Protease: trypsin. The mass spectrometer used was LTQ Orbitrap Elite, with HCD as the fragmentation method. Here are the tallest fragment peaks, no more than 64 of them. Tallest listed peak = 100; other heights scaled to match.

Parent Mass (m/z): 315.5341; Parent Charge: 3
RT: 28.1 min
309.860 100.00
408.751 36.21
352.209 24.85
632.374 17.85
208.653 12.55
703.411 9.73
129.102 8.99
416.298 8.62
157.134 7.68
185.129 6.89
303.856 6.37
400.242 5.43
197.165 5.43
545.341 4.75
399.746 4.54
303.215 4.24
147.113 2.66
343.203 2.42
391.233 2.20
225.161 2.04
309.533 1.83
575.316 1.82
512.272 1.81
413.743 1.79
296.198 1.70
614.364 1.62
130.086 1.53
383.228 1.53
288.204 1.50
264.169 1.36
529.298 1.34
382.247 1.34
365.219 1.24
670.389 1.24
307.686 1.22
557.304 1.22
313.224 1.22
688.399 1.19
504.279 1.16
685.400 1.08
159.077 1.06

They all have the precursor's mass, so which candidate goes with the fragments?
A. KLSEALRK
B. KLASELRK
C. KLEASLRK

Candidate B. Matched b and y ion counts: 9 for A, 12 for B and 9 for C.

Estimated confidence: 99%
Annotated peaks:
precursor-NH3³⁺	309.86
y7²⁺	408.75
y6²⁺	352.21
y5	632.37
y3²⁺	208.65
y6	703.41
y1-H2O	129.10
y3	416.30
LA-CO internal	157.13
LA internal	185.13
y7-NH3²⁺	400.24
y4	545.34
b7²⁺	399.75
y2	303.22
y1	147.11
y6-H2O²⁺	343.20
b7-NH3²⁺	391.23
b2-NH3	225.16
precursor-H2O³⁺	309.53
b5-NH3	512.27
b3-NH3	296.20
y5-H2O	614.36
y1-NH3	130.09
b4-NH3	383.23
y4-H2O²⁺	264.17
b5	529.30
b4-H2O	382.25
y5-H2O²⁺	307.69
b3	313.22
y6-H2O	685.40
AS internal	159.08